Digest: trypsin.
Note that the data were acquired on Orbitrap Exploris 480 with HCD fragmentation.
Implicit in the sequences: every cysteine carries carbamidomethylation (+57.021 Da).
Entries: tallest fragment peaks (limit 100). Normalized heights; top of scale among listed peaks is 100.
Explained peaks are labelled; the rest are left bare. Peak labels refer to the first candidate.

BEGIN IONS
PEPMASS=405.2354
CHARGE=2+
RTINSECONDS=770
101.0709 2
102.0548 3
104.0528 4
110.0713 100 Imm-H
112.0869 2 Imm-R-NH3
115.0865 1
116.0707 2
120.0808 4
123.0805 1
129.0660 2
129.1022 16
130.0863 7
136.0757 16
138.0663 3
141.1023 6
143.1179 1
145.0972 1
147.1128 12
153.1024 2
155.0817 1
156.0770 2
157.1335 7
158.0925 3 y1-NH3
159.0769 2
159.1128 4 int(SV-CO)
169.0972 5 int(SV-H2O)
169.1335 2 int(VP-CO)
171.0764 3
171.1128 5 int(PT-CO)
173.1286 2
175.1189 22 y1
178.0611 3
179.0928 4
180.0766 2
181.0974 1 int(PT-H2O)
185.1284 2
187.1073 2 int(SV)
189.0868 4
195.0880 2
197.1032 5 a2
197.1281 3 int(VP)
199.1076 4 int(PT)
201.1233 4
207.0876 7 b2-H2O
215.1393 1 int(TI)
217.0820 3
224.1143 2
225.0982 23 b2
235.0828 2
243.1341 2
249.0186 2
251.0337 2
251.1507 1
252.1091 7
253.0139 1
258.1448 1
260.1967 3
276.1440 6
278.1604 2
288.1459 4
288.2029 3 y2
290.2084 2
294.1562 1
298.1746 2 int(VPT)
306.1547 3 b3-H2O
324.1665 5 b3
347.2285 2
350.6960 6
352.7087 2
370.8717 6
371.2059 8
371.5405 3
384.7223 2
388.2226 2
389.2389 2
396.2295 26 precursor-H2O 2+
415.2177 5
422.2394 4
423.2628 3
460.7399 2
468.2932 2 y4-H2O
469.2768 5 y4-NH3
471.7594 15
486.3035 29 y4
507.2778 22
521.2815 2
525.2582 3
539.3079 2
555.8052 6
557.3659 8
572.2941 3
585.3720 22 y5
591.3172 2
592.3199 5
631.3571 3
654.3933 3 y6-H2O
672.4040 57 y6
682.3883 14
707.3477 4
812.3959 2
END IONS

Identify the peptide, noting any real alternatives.
HSVPTIR
Est. probability: 99%